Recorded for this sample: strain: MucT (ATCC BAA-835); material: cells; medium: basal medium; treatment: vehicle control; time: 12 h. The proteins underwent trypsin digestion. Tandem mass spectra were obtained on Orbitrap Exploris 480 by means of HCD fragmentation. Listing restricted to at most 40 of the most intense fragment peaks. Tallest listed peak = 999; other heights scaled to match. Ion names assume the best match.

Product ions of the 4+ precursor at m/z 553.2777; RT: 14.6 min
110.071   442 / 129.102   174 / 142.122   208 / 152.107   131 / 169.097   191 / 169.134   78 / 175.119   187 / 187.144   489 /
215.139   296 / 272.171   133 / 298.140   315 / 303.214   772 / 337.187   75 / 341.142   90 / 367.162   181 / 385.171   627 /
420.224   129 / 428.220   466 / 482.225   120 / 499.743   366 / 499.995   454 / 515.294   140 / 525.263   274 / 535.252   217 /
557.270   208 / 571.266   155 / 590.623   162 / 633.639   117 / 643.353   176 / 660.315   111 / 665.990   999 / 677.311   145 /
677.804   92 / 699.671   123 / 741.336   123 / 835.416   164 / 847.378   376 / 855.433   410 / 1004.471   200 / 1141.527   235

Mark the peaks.
110.07 = immonium H, 175.12 = y1, 187.14 = a2, 215.14 = b2, 303.21 = y2, 428.22 = y7++, 499.74 = y16++++, 500.00 = y16++++ isotope, 515.29 = y4, 590.62 = y14+++, 633.64 = y15+++, 643.35 = y5, 665.99 = y16+++, 677.31 = y11-H2O++, 677.80 = y11-NH3++, 699.67 = y17+++, 855.43 = y7

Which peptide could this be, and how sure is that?
LTPELREEYSHPDQPDKR - high, 99%